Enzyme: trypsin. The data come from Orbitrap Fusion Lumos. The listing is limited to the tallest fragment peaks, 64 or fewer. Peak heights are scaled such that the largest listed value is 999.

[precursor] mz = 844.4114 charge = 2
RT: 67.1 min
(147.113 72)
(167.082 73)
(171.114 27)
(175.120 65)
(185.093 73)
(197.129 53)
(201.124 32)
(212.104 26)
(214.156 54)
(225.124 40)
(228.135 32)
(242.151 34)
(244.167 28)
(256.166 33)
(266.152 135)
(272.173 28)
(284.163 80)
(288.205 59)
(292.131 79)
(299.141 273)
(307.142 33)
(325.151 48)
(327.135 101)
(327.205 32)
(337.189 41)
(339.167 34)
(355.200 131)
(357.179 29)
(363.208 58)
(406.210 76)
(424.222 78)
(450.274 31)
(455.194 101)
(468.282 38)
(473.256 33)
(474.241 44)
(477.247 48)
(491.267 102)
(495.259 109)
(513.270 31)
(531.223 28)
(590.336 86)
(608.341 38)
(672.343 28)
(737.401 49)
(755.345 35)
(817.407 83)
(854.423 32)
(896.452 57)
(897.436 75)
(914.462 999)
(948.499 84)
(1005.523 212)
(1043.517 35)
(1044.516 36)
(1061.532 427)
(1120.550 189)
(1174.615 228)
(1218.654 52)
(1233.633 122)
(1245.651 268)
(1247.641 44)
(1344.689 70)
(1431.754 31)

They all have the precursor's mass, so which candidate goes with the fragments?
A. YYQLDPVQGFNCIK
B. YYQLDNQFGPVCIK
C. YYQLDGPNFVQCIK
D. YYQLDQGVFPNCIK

Result: C, YYQLDGPNFVQCIK. Matched b and y ions per candidate: 8 for A, 7 for B, 11 for C and 8 for D.

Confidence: 99%
Assigned peaks:
y1	147.11
a2	299.14
b2	327.14
internal QLD	357.18
y3	363.21
b3	455.19
y4-H2O	473.26
y4-NH3	474.24
y4	491.27
y5	590.34
y12-H2O++	672.34
y6	737.40
y8	948.50
y9	1005.52
y10	1120.55
y11	1233.63